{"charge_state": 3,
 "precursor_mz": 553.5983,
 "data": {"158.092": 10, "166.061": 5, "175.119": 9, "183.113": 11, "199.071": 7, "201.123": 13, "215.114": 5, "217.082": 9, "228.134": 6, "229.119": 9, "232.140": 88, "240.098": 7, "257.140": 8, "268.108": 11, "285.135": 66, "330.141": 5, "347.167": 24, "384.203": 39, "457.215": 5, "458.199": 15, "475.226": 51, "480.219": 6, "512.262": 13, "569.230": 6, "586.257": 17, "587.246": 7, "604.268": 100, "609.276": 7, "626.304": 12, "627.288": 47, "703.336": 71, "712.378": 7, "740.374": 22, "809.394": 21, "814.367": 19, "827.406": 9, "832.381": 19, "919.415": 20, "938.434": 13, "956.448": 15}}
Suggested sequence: FHVQN[+0.9840]LSQ[+0.9840]VEQDGR
Match probability: 95%
PTMs: deamidation on N5 and deamidation on Q8; Chemical formula: C70H107N21O26; Calculated monoisotopic mass: 1657.7696 Da; Mass error: +2.1 ppm; Matched intensity: 95%; Bonds covered: 12 of 13
Ion assignments:
- y5, 604.268
- y2, 232.140
- y6, 703.336
- b2, 285.135
- y4, 475.226
- b5, 627.288
- b3, 384.203
- y3, 347.167
- b6, 740.374
- b7-H2O, 809.394
- y8, 919.415
- y7, 832.381
- y7-H2O, 814.367
- y5-H2O, 586.257
- y4-NH3, 458.199
- b8, 956.448
- b8-H2O, 938.434
- b4, 512.262
- int LS, 201.123
- int LS-H2O, 183.113
- y1-NH3, 158.092
- y1, 175.119
- b7, 827.406
- int SQ[+0.9840], 217.082
- int N[+0.9840]L, 229.119
- a2, 257.140
- int SQ[+0.9840]-H2O, 199.071
- b5-H2O, 609.276
- y5-NH3, 587.246
- a6, 712.378
- int HVQN[+0.9840], 480.219
- int VQ, 228.134
- y4-H2O, 457.215
- y3-NH3, 330.141
- y2-NH3, 215.114

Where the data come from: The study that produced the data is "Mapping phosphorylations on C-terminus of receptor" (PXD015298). The sample: organism: Spodoptera frugiperda; extract: in-gel tryptic digest. The protease here was trypsin. Which instrument? Q Exactive HF. Fragment m/z values are singly charged equivalents where a charge could be assigned, and as recorded otherwise.